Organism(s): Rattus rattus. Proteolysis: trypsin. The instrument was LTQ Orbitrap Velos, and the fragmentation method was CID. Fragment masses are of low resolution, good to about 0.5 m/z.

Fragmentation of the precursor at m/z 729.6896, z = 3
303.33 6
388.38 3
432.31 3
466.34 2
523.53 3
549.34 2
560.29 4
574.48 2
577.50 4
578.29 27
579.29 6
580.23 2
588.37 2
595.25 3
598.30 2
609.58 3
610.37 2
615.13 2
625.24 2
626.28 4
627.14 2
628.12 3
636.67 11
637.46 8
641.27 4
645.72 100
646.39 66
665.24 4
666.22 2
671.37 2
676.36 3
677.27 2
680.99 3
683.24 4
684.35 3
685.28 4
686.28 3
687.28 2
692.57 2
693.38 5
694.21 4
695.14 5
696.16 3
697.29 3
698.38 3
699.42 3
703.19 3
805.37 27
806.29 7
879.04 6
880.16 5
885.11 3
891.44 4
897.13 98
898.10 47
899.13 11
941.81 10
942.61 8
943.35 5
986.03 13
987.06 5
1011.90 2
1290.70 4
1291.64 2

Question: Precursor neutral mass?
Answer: It is 2186.047 Da, since (m/z − 1.00728) × 3 gives that value.

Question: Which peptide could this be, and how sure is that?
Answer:
#1 (itraq8)-TGDSPAGREDPPAAEEQR | 99%

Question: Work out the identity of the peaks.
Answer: 645.72 is b(10)^2; 897.13 is y(8); 898.10 is y(8)+i; 578.29 is b(3); 636.67 is b(10)-H2O^2; 579.29 is b(3)+i; 303.33 is y(2); 560.29 is b(3)-H2O; 1290.70 is b(10); 665.24 is b(4); 891.44 is y(17)^2; 703.19 is y(6); 432.31 is y(3); 588.37 is b(9)^2; 1291.64 is b(10)+i; 666.22 is b(4)+i

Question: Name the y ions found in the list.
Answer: y2, y3, y6, y8 and y17.

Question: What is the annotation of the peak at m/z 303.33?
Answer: m/z 303.33 is identified as y(2), representing the last 2 residues (QR), charge 1+.

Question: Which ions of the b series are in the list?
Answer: b3, b4, b9 and b10.

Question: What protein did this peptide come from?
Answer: Proline rich transmembrane protein 1B (Prrt1b, M0RCN8, Rattus norvegicus), residues 31 to 48.